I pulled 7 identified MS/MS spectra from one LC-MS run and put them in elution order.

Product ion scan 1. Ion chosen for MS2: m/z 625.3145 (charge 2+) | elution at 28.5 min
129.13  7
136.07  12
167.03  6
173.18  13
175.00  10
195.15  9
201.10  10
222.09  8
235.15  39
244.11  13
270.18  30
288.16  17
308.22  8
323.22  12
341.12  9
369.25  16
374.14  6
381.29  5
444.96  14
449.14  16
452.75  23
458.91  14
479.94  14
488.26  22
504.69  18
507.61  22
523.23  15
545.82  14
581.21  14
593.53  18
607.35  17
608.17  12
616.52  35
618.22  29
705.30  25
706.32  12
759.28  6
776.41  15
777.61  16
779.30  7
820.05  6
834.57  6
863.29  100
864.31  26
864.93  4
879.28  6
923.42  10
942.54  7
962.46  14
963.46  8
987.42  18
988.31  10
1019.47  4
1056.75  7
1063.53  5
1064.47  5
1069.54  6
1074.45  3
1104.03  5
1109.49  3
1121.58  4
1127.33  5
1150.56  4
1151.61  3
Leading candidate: VSTVSASPSC(cam)VR
Chance of being right: 99%
Not ruled out: none found
Mass error: +1.0 ppm | Residues whose order the peaks leave open: P8-V11
Annotation:
129.13  7 "unassigned"
136.07  12 "unassigned"
167.03  6 "unassigned"
173.18  13 "unassigned"
175.00  10 "y1"
195.15  9 "unassigned"
201.10  10 "unassigned"
222.09  8 "unassigned"
235.15  39 "unassigned"
244.11  13 "unassigned"
270.18  30 "b3-H2O"
288.16  17 "b3"
308.22  8 "unassigned"
323.22  12 "unassigned"
341.12  9 "unassigned"
369.25  16 "b4-H2O"
374.14  6 "unassigned"
381.29  5 "unassigned"
444.96  14 "unassigned"
449.14  16 "unassigned"
452.75  23 "unassigned"
458.91  14 "unassigned"
479.94  14 "unassigned"
488.26  22 "unassigned"
504.69  18 "unassigned"
507.61  22 "unassigned"
523.23  15 "unassigned"
545.82  14 "unassigned"
581.21  14 "unassigned"
593.53  18 "unassigned"
607.35  17 "unassigned"
608.17  12 "unassigned"
616.52  35 "p-H2O^2+"
618.22  29 "y5"
705.30  25 "y6"
706.32  12 "y6 iso1"
759.28  6 "y7-NH3"
776.41  15 "y7"
777.61  16 "unassigned"
779.30  7 "unassigned"
820.05  6 "unassigned"
834.57  6 "unassigned"
863.29  100 "y8"
864.31  26 "y8 iso1"
864.93  4 "unassigned"
879.28  6 "unassigned"
923.42  10 "unassigned"
942.54  7 "unassigned"
962.46  14 "y9"
963.46  8 "y9 iso1"
987.42  18 "unassigned"
988.31  10 "unassigned"
1019.47  4 "unassigned"
1056.75  7 "unassigned"
1063.53  5 "y10"
1064.47  5 "unassigned"
1069.54  6 "unassigned"
1074.45  3 "unassigned"
1104.03  5 "unassigned"
1109.49  3 "unassigned"
1121.58  4 "unassigned"
1127.33  5 "unassigned"
1150.56  4 "y11"
1151.61  3 "y11 iso1"

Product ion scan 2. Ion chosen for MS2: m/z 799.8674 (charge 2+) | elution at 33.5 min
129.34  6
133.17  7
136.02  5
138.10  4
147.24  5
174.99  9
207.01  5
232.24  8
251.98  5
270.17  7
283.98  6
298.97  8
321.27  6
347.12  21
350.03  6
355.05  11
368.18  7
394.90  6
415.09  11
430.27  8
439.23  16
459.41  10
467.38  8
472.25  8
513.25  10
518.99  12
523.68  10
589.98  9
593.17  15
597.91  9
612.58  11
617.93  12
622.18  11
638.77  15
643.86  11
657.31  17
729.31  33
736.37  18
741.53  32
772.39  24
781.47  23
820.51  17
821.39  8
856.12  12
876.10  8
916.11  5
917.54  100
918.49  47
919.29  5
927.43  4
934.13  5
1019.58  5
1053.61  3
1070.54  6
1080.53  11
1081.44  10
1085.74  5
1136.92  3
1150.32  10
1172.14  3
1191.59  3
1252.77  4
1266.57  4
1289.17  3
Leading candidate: AC(cam)DATYPPGPPNNPK
Chance of being right: 99%
Not ruled out: none found
Mass error: +0.5 ppm | Residues whose order the peaks leave open: A1-C2, A4-T5, P8-P11, N12-P14
Annotation:
129.34  6 "unassigned"
133.17  7 "unassigned"
136.02  5 "immonium Y"
138.10  4 "unassigned"
147.24  5 "y1"
174.99  9 "unassigned"
207.01  5 "unassigned"
232.24  8 "b2"
251.98  5 "unassigned"
270.17  7 "unassigned"
283.98  6 "unassigned"
298.97  8 "unassigned"
321.27  6 "unassigned"
347.12  21 "b3"
350.03  6 "unassigned"
355.05  11 "unassigned"
368.18  7 "unassigned"
394.90  6 "unassigned"
415.09  11 "unassigned"
430.27  8 "unassigned"
439.23  16 "unassigned"
459.41  10 "y9^2+"
467.38  8 "unassigned"
472.25  8 "y4"
513.25  10 "unassigned"
518.99  12 "unassigned"
523.68  10 "unassigned"
589.98  9 "unassigned"
593.17  15 "unassigned"
597.91  9 "unassigned"
612.58  11 "unassigned"
617.93  12 "y12-H2O^2+"
622.18  11 "unassigned"
638.77  15 "unassigned"
643.86  11 "unassigned"
657.31  17 "unassigned"
729.31  33 "unassigned"
736.37  18 "unassigned"
741.53  32 "unassigned"
772.39  24 "unassigned"
781.47  23 "unassigned"
820.51  17 "y8"
821.39  8 "y8 iso1"
856.12  12 "unassigned"
876.10  8 "unassigned"
916.11  5 "unassigned"
917.54  100 "y9"
918.49  47 "y9 iso1"
919.29  5 "unassigned"
927.43  4 "unassigned"
934.13  5 "unassigned"
1019.58  5 "unassigned"
1053.61  3 "unassigned"
1070.54  6 "unassigned"
1080.53  11 "y10"
1081.44  10 "unassigned"
1085.74  5 "unassigned"
1136.92  3 "unassigned"
1150.32  10 "unassigned"
1172.14  3 "unassigned"
1191.59  3 "unassigned"
1252.77  4 "y12"
1266.57  4 "unassigned"
1289.17  3 "unassigned"

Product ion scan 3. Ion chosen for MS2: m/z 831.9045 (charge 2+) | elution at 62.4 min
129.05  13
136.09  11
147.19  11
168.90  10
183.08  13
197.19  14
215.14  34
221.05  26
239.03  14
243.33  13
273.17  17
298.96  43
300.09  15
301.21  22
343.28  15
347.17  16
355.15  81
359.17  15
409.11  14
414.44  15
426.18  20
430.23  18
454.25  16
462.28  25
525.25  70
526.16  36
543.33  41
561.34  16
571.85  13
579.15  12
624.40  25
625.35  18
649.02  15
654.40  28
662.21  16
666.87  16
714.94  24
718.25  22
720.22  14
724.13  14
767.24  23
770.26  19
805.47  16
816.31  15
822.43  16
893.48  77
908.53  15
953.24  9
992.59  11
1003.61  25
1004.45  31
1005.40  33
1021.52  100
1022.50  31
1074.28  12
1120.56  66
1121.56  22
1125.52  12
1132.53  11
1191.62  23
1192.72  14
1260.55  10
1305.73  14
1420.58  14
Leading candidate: ELDNAVQAC(cam)TVDSLK
Chance of being right: 99%
Not ruled out: none found
Mass error: +0.8 ppm | Residues whose order the peaks leave open: E1-L2, C9-T10, S13-L14
Annotation:
129.05  13 "y1-H2O"
136.09  11 "unassigned"
147.19  11 "y1"
168.90  10 "unassigned"
183.08  13 "unassigned"
197.19  14 "unassigned"
215.14  34 "a2"
221.05  26 "unassigned"
239.03  14 "unassigned"
243.33  13 "unassigned"
273.17  17 "unassigned"
298.96  43 "unassigned"
300.09  15 "unassigned"
301.21  22 "unassigned"
343.28  15 "unassigned"
347.17  16 "y3"
355.15  81 "unassigned"
359.17  15 "unassigned"
409.11  14 "unassigned"
414.44  15 "unassigned"
426.18  20 "unassigned"
430.23  18 "unassigned"
454.25  16 "b4-H2O"
462.28  25 "y4"
525.25  70 "b5-H2O"
526.16  36 "unassigned"
543.33  41 "b5"
561.34  16 "y5"
571.85  13 "unassigned"
579.15  12 "unassigned"
624.40  25 "b6-H2O"
625.35  18 "unassigned"
649.02  15 "unassigned"
654.40  28 "unassigned"
662.21  16 "unassigned"
666.87  16 "unassigned"
714.94  24 "unassigned"
718.25  22 "unassigned"
720.22  14 "unassigned"
724.13  14 "unassigned"
767.24  23 "unassigned"
770.26  19 "b7"
805.47  16 "unassigned"
816.31  15 "unassigned"
822.43  16 "y7"
893.48  77 "y8"
908.53  15 "unassigned"
953.24  9 "unassigned"
992.59  11 "unassigned"
1003.61  25 "unassigned"
1004.45  31 "y9-NH3"
1005.40  33 "unassigned"
1021.52  100 "y9"
1022.50  31 "y9 iso1"
1074.28  12 "unassigned"
1120.56  66 "y10"
1121.56  22 "y10 iso1"
1125.52  12 "unassigned"
1132.53  11 "unassigned"
1191.62  23 "y11"
1192.72  14 "y11 iso1"
1260.55  10 "unassigned"
1305.73  14 "y12"
1420.58  14 "y13"

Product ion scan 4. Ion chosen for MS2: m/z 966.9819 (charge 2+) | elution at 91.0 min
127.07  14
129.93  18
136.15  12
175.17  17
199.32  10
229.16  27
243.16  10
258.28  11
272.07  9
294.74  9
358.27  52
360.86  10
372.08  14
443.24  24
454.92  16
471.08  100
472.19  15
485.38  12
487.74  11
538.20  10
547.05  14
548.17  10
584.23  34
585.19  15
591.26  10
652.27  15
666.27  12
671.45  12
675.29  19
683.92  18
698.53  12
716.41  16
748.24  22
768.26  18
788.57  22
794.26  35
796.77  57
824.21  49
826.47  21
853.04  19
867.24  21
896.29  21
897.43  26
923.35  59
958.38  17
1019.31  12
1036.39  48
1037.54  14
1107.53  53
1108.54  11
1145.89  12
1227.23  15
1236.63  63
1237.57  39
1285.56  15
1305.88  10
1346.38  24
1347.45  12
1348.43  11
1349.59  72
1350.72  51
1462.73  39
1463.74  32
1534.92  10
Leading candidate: VEEIILEAIESC(cam)KEDR
Chance of being right: 99%
Not ruled out: none found
Mass error: -0.9 ppm | Residues whose order the peaks leave open: V1-E2, S11-D15
Annotation:
127.07  14 "unassigned"
129.93  18 "unassigned"
136.15  12 "unassigned"
175.17  17 "y1"
199.32  10 "unassigned"
229.16  27 "b2"
243.16  10 "unassigned"
258.28  11 "unassigned"
272.07  9 "y2-H2O"
294.74  9 "unassigned"
358.27  52 "b3"
360.86  10 "unassigned"
372.08  14 "unassigned"
443.24  24 "a4"
454.92  16 "unassigned"
471.08  100 "b4"
472.19  15 "b4 iso1"
485.38  12 "unassigned"
487.74  11 "unassigned"
538.20  10 "unassigned"
547.05  14 "unassigned"
548.17  10 "unassigned"
584.23  34 "b5"
585.19  15 "b5 iso1"
591.26  10 "unassigned"
652.27  15 "unassigned"
666.27  12 "unassigned"
671.45  12 "unassigned"
675.29  19 "y11^2+"
683.92  18 "unassigned"
698.53  12 "unassigned"
716.41  16 "unassigned"
748.24  22 "unassigned"
768.26  18 "unassigned"
788.57  22 "y13^2+"
794.26  35 "y6"
796.77  57 "unassigned"
824.21  49 "unassigned"
826.47  21 "b7"
853.04  19 "y14^2+"
867.24  21 "unassigned"
896.29  21 "unassigned"
897.43  26 "b8"
923.35  59 "y7"
958.38  17 "unassigned"
1019.31  12 "unassigned"
1036.39  48 "y8"
1037.54  14 "y8 iso1"
1107.53  53 "y9"
1108.54  11 "y9 iso1"
1145.89  12 "unassigned"
1227.23  15 "unassigned"
1236.63  63 "y10"
1237.57  39 "y10 iso1"
1285.56  15 "unassigned"
1305.88  10 "unassigned"
1346.38  24 "unassigned"
1347.45  12 "unassigned"
1348.43  11 "unassigned"
1349.59  72 "y11"
1350.72  51 "y11 iso1"
1462.73  39 "y12"
1463.74  32 "y12 iso1"
1534.92  10 "unassigned"

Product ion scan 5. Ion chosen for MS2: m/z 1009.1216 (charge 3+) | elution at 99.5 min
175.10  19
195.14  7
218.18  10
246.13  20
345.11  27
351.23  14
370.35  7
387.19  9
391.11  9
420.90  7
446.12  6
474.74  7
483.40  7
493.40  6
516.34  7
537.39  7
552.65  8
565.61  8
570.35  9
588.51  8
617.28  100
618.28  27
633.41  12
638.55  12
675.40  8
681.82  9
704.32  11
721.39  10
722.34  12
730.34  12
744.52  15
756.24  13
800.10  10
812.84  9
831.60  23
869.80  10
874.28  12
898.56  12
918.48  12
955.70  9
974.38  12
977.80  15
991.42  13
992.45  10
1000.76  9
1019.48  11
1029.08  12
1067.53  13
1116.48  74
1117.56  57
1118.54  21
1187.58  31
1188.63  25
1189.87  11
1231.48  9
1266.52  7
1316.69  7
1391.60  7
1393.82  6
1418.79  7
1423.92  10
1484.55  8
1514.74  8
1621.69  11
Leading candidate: NMVTQFWTEGDNANTEAPTSTIPETDR
Chance of being right: 99%
Not ruled out: none found
Mass error: +0.7 ppm | Residues whose order the peaks leave open: N1-M2, Q5-F6, W7-T15, S20-T21, P23-E24, T25-D26
Annotation:
175.10  19 "y1"
195.14  7 "unassigned"
218.18  10 "a2"
246.13  20 "b2"
345.11  27 "b3"
351.23  14 "unassigned"
370.35  7 "unassigned"
387.19  9 "unassigned"
391.11  9 "y3"
420.90  7 "unassigned"
446.12  6 "b4"
474.74  7 "unassigned"
483.40  7 "unassigned"
493.40  6 "unassigned"
516.34  7 "unassigned"
537.39  7 "unassigned"
552.65  8 "unassigned"
565.61  8 "unassigned"
570.35  9 "unassigned"
588.51  8 "unassigned"
617.28  100 "y5"
618.28  27 "y5 iso1"
633.41  12 "unassigned"
638.55  12 "unassigned"
675.40  8 "unassigned"
681.82  9 "unassigned"
704.32  11 "b6-NH3"
721.39  10 "b6"
722.34  12 "unassigned"
730.34  12 "y6"
744.52  15 "unassigned"
756.24  13 "unassigned"
800.10  10 "unassigned"
812.84  9 "unassigned"
831.60  23 "unassigned"
869.80  10 "unassigned"
874.28  12 "unassigned"
898.56  12 "unassigned"
918.48  12 "y8"
955.70  9 "b17^2+"
974.38  12 "unassigned"
977.80  15 "unassigned"
991.42  13 "b8-NH3"
992.45  10 "b8-NH3 iso1"
1000.76  9 "unassigned"
1019.48  11 "y9"
1029.08  12 "unassigned"
1067.53  13 "unassigned"
1116.48  74 "y10"
1117.56  57 "y10 iso1"
1118.54  21 "unassigned"
1187.58  31 "y11"
1188.63  25 "y11 iso1"
1189.87  11 "unassigned"
1231.48  9 "unassigned"
1266.52  7 "unassigned"
1316.69  7 "y12"
1391.60  7 "unassigned"
1393.82  6 "unassigned"
1418.79  7 "unassigned"
1423.92  10 "unassigned"
1484.55  8 "unassigned"
1514.74  8 "y14-NH3"
1621.69  11 "unassigned"

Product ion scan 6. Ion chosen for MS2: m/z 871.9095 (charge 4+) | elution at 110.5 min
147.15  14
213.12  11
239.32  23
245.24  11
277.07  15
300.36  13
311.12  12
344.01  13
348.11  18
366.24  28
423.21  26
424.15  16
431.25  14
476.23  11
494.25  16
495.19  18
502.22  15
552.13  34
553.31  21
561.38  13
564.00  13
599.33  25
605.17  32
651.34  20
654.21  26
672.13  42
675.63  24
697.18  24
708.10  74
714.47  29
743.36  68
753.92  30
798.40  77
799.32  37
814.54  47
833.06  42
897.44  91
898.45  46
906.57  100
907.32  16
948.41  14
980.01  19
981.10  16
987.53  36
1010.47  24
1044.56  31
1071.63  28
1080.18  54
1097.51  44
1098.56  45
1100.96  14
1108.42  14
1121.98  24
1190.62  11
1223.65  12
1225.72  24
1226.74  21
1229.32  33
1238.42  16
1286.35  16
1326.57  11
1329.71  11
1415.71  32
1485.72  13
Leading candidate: EVHQFSPFNEIHGAAM(ox)M(ox)EATQSLVFVEFEK
Chance of being right: 99%
Not ruled out: none found
Mass error: -0.8 ppm | Residues whose order the peaks leave open: E1-H3, F5-A15, F28-E29
Annotation:
147.15  14 "y1"
213.12  11 "unassigned"
239.32  23 "unassigned"
245.24  11 "unassigned"
277.07  15 "unassigned"
300.36  13 "unassigned"
311.12  12 "unassigned"
344.01  13 "unassigned"
348.11  18 "b3-H2O"
366.24  28 "b3"
423.21  26 "y3"
424.15  16 "unassigned"
431.25  14 "unassigned"
476.23  11 "b4-H2O"
494.25  16 "b4"
495.19  18 "unassigned"
502.22  15 "unassigned"
552.13  34 "y4"
553.31  21 "unassigned"
561.38  13 "unassigned"
564.00  13 "unassigned"
599.33  25 "unassigned"
605.17  32 "unassigned"
651.34  20 "y5"
654.21  26 "unassigned"
672.13  42 "unassigned"
675.63  24 "unassigned"
697.18  24 "unassigned"
708.10  74 "unassigned"
714.47  29 "unassigned"
743.36  68 "unassigned"
753.92  30 "unassigned"
798.40  77 "y6"
799.32  37 "y6 iso1"
814.54  47 "unassigned"
833.06  42 "b15^2+"
897.44  91 "y7"
898.45  46 "y7 iso1"
906.57  100 "b16^2+"
907.32  16 "unassigned"
948.41  14 "unassigned"
980.01  19 "b17^2+"
981.10  16 "unassigned"
987.53  36 "unassigned"
1010.47  24 "y8 or y18^2+"
1044.56  31 "b18^2+"
1071.63  28 "unassigned"
1080.18  54 "b19^2+"
1097.51  44 "y9"
1098.56  45 "unassigned"
1100.96  14 "unassigned"
1108.42  14 "unassigned"
1121.98  24 "b20-NH3^2+ or b20-H2O^2+"
1190.62  11 "unassigned"
1223.65  12 "unassigned"
1225.72  24 "y10"
1226.74  21 "y10 iso1"
1229.32  33 "unassigned"
1238.42  16 "b22^2+"
1286.35  16 "unassigned"
1326.57  11 "y11"
1329.71  11 "unassigned"
1415.71  32 "unassigned"
1485.72  13 "unassigned"

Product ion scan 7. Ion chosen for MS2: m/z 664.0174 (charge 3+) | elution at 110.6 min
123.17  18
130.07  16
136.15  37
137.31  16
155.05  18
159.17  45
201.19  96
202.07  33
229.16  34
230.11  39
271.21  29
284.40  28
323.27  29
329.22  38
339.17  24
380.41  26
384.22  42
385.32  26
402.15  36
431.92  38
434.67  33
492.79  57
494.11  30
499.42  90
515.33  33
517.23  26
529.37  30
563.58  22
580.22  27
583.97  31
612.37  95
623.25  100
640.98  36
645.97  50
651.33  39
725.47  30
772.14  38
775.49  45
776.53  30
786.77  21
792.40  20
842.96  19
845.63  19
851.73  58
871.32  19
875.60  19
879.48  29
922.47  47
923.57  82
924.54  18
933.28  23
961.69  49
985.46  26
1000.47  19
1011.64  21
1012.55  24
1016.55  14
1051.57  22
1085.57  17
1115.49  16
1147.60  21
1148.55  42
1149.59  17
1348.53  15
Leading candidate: GGSSILSSGPPQFYIGLGPR
Chance of being right: 99%
Not ruled out: none found
Mass error: -0.8 ppm | Residues whose order the peaks leave open: G1-S4, P11-Q12, G16-L17, G18-R20
Annotation:
123.17  18 "unassigned"
130.07  16 "unassigned"
136.15  37 "immonium Y"
137.31  16 "unassigned"
155.05  18 "unassigned"
159.17  45 "unassigned"
201.19  96 "unassigned"
202.07  33 "unassigned"
229.16  34 "unassigned"
230.11  39 "unassigned"
271.21  29 "b4-H2O"
284.40  28 "unassigned"
323.27  29 "unassigned"
329.22  38 "y3"
339.17  24 "unassigned"
380.41  26 "unassigned"
384.22  42 "b5-H2O"
385.32  26 "unassigned"
402.15  36 "b5"
431.92  38 "unassigned"
434.67  33 "unassigned"
492.79  57 "unassigned"
494.11  30 "unassigned"
499.42  90 "y5"
515.33  33 "b6"
517.23  26 "unassigned"
529.37  30 "unassigned"
563.58  22 "unassigned"
580.22  27 "unassigned"
583.97  31 "unassigned"
612.37  95 "y6"
623.25  100 "y11^2+"
640.98  36 "unassigned"
645.97  50 "unassigned"
651.33  39 "y12^2+"
725.47  30 "unassigned"
772.14  38 "unassigned"
775.49  45 "y7"
776.53  30 "unassigned"
786.77  21 "unassigned"
792.40  20 "unassigned"
842.96  19 "y16-NH3^2+ or y16-H2O^2+"
845.63  19 "unassigned"
851.73  58 "y16^2+"
871.32  19 "unassigned"
875.60  19 "unassigned"
879.48  29 "unassigned"
922.47  47 "y8"
923.57  82 "unassigned"
924.54  18 "unassigned"
933.28  23 "unassigned"
961.69  49 "unassigned"
985.46  26 "unassigned"
1000.47  19 "unassigned"
1011.64  21 "unassigned"
1012.55  24 "unassigned"
1016.55  14 "unassigned"
1051.57  22 "b12-NH3"
1085.57  17 "unassigned"
1115.49  16 "unassigned"
1147.60  21 "y10"
1148.55  42 "unassigned"
1149.59  17 "unassigned"
1348.53  15 "unassigned"

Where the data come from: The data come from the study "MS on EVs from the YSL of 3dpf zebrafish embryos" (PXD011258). Organism of origin: Danio rerio. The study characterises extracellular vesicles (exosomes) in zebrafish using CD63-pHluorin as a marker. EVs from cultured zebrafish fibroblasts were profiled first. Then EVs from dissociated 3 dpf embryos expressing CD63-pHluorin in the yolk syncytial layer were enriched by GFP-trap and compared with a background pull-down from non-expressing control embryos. Recorded for this sample: material: extracellular vesicles. Protease: trypsin. Fragment spectra were generated by HCD and measured on LTQ Orbitrap. Fragment masses are of low resolution, good to about 0.5 m/z.